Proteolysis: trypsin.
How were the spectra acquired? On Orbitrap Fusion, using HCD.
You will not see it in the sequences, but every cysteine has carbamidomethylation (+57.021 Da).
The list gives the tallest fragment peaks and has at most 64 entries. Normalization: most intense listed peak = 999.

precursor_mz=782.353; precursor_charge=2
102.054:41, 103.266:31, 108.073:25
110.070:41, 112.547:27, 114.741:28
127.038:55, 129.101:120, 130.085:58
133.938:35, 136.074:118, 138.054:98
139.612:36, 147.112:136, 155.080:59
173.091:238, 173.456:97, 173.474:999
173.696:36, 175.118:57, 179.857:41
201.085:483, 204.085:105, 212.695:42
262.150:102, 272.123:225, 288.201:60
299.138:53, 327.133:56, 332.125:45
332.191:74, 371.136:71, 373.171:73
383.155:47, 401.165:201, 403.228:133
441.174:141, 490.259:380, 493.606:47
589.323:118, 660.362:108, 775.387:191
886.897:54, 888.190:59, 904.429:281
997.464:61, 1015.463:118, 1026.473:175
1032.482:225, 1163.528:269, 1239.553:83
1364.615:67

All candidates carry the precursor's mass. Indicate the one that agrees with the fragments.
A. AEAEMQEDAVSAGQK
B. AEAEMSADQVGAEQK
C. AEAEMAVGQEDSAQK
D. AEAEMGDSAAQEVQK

AEAEMQEDAVSAGQK, listed as A. The matched b and y ions number 13 for A, 6 for B, 6 for C and 6 for D.

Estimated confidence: 0.99
Fragment matches: 102.054 (Imm-E), 129.101 (y1-H2O), 130.085 (y1-NH3), 147.112 (y1), 173.091 (a2), 201.085 (b2), 272.123 (b3), 332.125 (internal-AEM), 332.191 (y3), 373.171 (a4), 383.155 (b4-H2O), 401.165 (b4), 403.228 (y4), 490.259 (y5), 589.323 (y6), 660.362 (y7), 775.387 (y8), 904.429 (y9), 1015.463 (y10-NH3), 1032.482 (y10), 1163.528 (y11)